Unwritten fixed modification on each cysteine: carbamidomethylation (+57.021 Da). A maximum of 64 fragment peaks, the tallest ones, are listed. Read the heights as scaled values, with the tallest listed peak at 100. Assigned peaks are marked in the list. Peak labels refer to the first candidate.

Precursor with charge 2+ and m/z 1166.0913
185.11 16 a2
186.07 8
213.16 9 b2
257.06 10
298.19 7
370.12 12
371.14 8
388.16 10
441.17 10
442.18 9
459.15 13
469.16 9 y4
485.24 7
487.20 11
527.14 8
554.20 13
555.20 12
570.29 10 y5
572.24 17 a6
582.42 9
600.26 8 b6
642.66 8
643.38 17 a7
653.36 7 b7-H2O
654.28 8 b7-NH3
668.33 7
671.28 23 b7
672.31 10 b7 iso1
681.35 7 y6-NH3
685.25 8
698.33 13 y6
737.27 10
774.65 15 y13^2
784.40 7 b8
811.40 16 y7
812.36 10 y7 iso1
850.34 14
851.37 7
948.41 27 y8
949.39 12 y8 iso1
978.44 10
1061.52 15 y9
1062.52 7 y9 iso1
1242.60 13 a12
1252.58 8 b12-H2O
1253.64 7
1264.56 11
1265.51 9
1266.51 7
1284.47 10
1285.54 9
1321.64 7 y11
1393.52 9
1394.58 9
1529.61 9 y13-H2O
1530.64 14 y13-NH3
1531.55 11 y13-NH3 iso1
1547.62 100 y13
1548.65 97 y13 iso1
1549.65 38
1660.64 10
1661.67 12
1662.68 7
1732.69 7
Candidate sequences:
1. LVSDGQALPEMEIHLQTNAEK[+8.0142] (prob. 99%)
Mods: a heavy SILAC label on K21
Molecular formula: C93[13C]6H163N25[15N]2O35S
Theoretical neutral mass: 2330.1668 Da
Intensity explained: 60%
Source protein: Heat shock protein 75 kDa, mitochondrial (TRAP1, Q12931)
Observed mass: 2330.168 Da

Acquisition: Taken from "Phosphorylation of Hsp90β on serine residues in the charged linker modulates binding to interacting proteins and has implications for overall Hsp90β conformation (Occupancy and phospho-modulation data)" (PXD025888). The sample was sourced from Homo sapiens. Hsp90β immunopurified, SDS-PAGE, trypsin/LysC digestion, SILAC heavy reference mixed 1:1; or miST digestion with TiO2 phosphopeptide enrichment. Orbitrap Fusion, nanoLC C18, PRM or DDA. The data come from Orbitrap Fusion. Expect fragment mass errors of up to 0.5 m/z.